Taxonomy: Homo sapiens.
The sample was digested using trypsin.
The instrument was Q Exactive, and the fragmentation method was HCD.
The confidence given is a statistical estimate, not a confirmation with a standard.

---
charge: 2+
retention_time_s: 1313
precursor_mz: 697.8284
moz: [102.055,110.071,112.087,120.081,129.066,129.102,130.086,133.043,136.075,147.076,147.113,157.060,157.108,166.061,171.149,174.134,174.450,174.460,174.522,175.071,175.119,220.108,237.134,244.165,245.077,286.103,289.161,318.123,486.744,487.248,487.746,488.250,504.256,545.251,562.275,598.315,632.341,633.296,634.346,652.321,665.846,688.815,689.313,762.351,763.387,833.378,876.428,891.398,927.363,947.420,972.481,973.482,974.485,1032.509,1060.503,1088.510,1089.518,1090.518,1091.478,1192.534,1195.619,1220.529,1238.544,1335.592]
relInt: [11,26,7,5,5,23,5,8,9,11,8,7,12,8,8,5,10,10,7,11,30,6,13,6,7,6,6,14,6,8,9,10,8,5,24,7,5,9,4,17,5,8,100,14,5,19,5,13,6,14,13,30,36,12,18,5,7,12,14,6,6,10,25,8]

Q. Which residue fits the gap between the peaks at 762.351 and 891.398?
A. Measured gap 129.047 versus residue mass 129.043: a match to glutamate (E).

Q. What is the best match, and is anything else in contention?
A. RFAEEAEGGLC(cam)R
Conf.: confident, 99%

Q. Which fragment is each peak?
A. {"689.313": "parent-NH3 2+", "175.119": "y1", "1238.544": "y11", "562.275": "y5", "833.378": "b7", "1060.503": "b10", "1091.478": "y10", "947.420": "b9", "318.123": "y2-NH3", "762.351": "y7", "891.398": "y8", "1032.509": "a10", "157.108": "y1-H2O", "102.055": "imm. E", "1220.529": "b11", "633.296": "b5", "504.256": "b4", "133.043": "imm. C(cam)", "688.815": "parent-H2O 2+", "112.087": "imm. R-NH3", "1192.534": "a11", "120.081": "imm. F", "545.251": "y5-NH3"}

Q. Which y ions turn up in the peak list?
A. y1, y5, y7, y8, y10 and y11.